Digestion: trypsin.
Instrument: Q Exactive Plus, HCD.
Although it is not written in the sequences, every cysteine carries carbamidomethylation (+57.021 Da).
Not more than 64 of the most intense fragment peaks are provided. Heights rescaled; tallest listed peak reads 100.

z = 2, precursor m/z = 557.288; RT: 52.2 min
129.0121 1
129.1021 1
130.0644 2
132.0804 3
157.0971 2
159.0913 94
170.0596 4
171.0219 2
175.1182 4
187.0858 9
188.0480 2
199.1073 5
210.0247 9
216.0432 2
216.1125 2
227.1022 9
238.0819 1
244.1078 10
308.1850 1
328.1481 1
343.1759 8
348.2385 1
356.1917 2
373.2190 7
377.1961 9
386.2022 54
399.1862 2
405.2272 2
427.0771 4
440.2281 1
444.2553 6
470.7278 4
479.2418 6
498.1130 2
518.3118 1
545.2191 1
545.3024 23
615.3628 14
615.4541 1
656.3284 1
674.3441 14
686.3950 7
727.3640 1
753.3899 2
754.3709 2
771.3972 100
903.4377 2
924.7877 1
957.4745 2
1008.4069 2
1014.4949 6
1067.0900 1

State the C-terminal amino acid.
Residue: arginine (R).

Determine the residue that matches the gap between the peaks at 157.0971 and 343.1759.
The gap amounts to 186.0788; the matching residue is tryptophan (W) at residue mass 186.0793.

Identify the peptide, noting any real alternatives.
VGWPETAPTR
Match confidence: confident, 99%

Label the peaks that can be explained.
{"a2": 129.1021, "b2": 157.0971, "imm(W)": 159.0913, "y1": 175.1182, "int. PT": 199.1073, "int. GW-CO": 216.1125, "int. PE": 227.1022, "int. GW": 244.1078, "int. PET": 328.1481, "b3": 343.1759, "y3-NH3": 356.1917, "y3": 373.2190, "y7-H2O 2+": 377.1961, "y7 2+": 386.2022, "int. PETA": 399.1862, "b4": 440.2281, "y4": 444.2553, "y8-NH3 2+": 470.7278, "y8 2+": 479.2418, "y5": 545.3024, "y6-H2O": 656.3284, "y6": 674.3441, "y7-H2O": 753.3899, "y7-NH3": 754.3709, "y7": 771.3972, "y8": 957.4745, "y9": 1014.4949}

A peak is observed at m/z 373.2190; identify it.
m/z 373.2190 corresponds to y3, i.e. the last 3 residues (PTR), charge 1+.

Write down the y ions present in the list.
y1, y3, y4, y5, y6, y7, y8 and y9.

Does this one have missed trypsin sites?
Zero missed sites.

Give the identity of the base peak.
The ion observed at m/z 771.3972 is y7. It represents the last 7 residues (PETAPTR), charge 1+.